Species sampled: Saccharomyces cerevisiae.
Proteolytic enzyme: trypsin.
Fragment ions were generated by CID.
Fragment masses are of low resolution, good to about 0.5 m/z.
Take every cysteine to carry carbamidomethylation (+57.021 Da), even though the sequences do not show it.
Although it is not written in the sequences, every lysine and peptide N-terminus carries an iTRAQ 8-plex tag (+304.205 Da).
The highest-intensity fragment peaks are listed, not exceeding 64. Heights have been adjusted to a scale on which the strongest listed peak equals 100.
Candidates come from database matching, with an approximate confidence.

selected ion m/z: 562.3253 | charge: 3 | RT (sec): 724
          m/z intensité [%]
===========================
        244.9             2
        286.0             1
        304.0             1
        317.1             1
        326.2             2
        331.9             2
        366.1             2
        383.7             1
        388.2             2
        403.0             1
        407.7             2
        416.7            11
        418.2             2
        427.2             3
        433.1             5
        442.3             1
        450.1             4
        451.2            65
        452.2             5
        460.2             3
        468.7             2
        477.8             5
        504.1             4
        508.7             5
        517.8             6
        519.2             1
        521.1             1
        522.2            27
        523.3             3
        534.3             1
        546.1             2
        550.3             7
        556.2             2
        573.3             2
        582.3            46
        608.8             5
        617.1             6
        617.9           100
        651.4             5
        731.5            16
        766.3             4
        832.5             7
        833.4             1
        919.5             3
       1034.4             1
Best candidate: DVVITSDEAK
Estimated confidence: 0.99
Elemental formula: C59[13C]14H125N17[15N]2O25; Calculated monoisotopic mass: 1683.9504 Da; Backbone bonds with an ion: 6 of 9; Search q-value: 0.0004; Precursor neutral mass: 1683.954 Da
What each peak is:
m/z 451.2: y1
m/z 522.2: y2
m/z 651.4: y3
m/z 766.3: y4
m/z 427.2: y5++
m/z 477.8: y6++
m/z 731.5: b4
m/z 832.5: b5
m/z 416.7: b5++
m/z 919.5: b6
m/z 460.2: b6++
m/z 517.8: b7++
m/z 582.3: b8++
m/z 617.9: b9++
m/z 468.7: y6-H2O++
m/z 508.7: b7-H2O++
m/z 573.3: b8-H2O++
m/z 608.8: b9-H2O++
m/z 452.2: y1 isotope
m/z 523.3: y2 isotope
m/z 833.4: b5 isotope